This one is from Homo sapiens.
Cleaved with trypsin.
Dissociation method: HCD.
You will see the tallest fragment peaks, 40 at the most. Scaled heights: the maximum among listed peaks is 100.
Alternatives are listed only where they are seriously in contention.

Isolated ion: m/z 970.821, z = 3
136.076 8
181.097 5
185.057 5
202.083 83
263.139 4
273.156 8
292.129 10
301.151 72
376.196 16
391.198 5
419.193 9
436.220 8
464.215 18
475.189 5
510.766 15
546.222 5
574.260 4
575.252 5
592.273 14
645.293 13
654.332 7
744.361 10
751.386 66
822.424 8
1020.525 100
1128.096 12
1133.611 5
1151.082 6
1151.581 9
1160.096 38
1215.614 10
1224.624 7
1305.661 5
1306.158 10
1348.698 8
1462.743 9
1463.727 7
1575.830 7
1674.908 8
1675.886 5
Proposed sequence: SNVYQPTEM(+15.99)AVVLNGGTIPTAPPSHTGR (high)
Molecular formula: C125H200N36O42S | Theoretical neutral mass: 2909.4342 Da
Assigned peaks:
y10: 1020.53
b2: 202.08
b3: 301.15
y7: 751.39
y23 2+: 1160.10
b4: 464.22
y7 2+: 376.20
y10 2+: 510.77
b5: 592.27
internal PTEM(+15.99)AV: 645.29
y23-CH4SO 2+: 1128.10
y25 2+ iso1: 1306.16
internal YQ: 292.13
y24-NH3 2+: 1215.61
y23-NH3 2+: 1151.58
y15: 1462.74
y8: 822.42
a3: 273.16
y14: 1348.70
y17: 1674.91
Y immonium: 136.08
a4: 436.22
y6: 654.33
y16: 1575.83
y23-H2O 2+: 1151.08
b2-NH3: 185.06
internal PTEM(+15.99)A: 546.22
b5-NH3: 575.25
y11: 1133.61
y25 2+: 1305.66
internal PTEM(+15.99): 475.19
internal VYQ: 391.20
b5-H2O: 574.26
internal VY: 263.14